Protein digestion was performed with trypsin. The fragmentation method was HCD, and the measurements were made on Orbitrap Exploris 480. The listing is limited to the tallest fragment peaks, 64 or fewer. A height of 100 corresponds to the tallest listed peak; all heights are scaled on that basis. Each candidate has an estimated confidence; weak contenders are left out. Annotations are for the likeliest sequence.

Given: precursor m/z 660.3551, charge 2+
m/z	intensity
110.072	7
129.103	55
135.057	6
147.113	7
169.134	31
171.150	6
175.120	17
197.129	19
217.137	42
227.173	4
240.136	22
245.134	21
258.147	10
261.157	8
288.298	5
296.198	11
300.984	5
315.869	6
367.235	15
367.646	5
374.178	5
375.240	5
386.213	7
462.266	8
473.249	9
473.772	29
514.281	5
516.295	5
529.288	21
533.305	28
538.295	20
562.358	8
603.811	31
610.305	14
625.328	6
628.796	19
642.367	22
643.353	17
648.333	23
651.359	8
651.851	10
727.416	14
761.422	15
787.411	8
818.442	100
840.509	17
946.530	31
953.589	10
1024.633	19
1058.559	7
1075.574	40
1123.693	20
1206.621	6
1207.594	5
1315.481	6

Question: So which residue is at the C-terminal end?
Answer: It is arginine (R).

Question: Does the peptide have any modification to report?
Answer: No, there is none to report.

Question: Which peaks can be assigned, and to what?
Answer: 175.120: y1, 375.240: y3, 462.266: y4, 533.305: y5, 648.333: y6, 761.422: y7, 818.442: y8, 946.530: y9, 473.772: y9++, 1075.574: y10, 538.295: y10++, 1206.621: y11, 603.811: y11++, 245.134: b2, 374.178: b3, 787.411: b7, 473.249: b9++, 1058.559: y10-NH3, 529.288: y10-H2O++, 217.137: a2, 651.359: p-H2O++, 651.851: p-NH3++, 240.136: EK-H2O internal, 258.147: EK internal

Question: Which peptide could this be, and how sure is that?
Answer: IMEKGLDASSLR
Estimated confidence: very high

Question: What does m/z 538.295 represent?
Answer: The peak at m/z 538.295 comes from y10++, that is, the last 10 residues (EKGLDASSLR), charge 2+.

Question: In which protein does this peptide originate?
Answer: Flagellar basal body rod protein FlgB (DEACI_0245, A0A8S0VYE0), residues 35 to 46.

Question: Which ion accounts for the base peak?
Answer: Ion: y8. m/z: 818.442. Corresponds to the last 8 residues (GLDASSLR), charge 1+.